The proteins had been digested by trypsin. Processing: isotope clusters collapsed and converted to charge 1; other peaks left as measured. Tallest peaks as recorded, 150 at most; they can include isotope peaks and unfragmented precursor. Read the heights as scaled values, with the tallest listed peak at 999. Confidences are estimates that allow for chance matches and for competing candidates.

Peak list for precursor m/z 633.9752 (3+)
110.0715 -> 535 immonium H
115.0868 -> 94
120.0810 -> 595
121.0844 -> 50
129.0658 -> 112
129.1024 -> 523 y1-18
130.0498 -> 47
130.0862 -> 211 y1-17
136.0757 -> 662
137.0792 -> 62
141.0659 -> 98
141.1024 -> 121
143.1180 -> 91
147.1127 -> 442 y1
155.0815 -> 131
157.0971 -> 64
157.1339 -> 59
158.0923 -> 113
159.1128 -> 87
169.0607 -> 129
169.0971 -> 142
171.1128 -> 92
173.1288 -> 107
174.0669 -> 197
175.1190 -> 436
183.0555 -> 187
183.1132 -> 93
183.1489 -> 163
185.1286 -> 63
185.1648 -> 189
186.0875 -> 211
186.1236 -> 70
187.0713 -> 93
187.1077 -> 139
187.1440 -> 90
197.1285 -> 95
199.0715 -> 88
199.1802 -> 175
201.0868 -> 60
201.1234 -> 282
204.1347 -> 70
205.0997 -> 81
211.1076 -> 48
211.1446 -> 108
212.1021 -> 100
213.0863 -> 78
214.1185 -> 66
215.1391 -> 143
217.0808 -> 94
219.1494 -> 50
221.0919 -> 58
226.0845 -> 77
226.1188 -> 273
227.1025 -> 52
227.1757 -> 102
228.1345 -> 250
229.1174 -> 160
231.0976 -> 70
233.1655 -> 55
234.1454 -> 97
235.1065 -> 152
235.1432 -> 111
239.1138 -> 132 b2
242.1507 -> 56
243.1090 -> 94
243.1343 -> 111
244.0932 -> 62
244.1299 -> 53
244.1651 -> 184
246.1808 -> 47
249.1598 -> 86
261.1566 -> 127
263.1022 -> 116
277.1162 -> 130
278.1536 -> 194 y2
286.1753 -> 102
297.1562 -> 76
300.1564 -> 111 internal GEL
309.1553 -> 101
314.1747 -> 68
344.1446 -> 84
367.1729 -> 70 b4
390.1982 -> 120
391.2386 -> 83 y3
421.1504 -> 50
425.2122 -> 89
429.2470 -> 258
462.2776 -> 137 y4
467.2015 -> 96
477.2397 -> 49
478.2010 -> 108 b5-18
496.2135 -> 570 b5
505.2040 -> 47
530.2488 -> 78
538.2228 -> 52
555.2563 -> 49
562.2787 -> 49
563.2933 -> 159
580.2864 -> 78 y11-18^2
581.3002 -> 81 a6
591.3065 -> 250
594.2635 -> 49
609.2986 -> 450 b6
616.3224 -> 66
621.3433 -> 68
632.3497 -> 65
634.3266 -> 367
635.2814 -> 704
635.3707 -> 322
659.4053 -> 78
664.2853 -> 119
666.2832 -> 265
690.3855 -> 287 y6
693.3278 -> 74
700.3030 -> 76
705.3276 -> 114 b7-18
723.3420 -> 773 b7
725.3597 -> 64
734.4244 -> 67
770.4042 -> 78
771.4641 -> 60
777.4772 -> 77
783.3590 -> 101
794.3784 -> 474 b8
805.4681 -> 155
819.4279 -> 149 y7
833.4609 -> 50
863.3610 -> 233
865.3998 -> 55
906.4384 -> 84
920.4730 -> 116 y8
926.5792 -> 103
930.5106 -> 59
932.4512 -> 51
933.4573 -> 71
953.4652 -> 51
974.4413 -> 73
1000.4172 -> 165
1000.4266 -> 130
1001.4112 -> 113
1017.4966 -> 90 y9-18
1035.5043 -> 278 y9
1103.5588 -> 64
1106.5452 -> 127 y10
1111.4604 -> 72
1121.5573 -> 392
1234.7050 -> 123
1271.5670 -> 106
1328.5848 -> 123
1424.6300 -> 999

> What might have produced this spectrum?
HTAGELNAADTEVEALMK
Match probability: 0.99

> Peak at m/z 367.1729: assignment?
The identity of the m/z 367.1729 peak is b4: the first 4 residues (HTAG), charge 1+.

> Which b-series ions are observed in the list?
b2, b4, b5, b6, b7 and b8.